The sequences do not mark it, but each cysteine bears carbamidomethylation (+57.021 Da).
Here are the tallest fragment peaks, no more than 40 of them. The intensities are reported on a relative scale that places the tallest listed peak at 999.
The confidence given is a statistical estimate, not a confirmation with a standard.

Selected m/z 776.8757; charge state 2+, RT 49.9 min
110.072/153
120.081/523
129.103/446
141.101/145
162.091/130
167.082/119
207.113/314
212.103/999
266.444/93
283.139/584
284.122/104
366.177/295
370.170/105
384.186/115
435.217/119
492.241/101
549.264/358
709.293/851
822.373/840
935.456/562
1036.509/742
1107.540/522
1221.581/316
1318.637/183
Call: FSPNATLLCGGSGSGK (99%)
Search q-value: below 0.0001 | Observed mass: 1551.737 Da | Residues whose order the peaks leave open: F1-S2, S12-K16
Annotation: imm F 120.081, y(1)-H2O 129.103, a(2) 207.113, PN internal 212.103, PNA internal 283.139, SPNA internal 370.170, PNAT internal 384.186, y(5) 435.217, y(6) 492.241, y(7) 549.264, y(8) 709.293, y(9) 822.373, y(10) 935.456, y(11) 1036.509, y(12) 1107.540, y(13) 1221.581, y(14) 1318.637

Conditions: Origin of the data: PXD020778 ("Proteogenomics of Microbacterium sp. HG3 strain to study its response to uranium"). Source species: Microbacterium sp. Sample details: strain: HG3. Protease for the digest: trypsin. Mass spectrometer used: Q Exactive HF.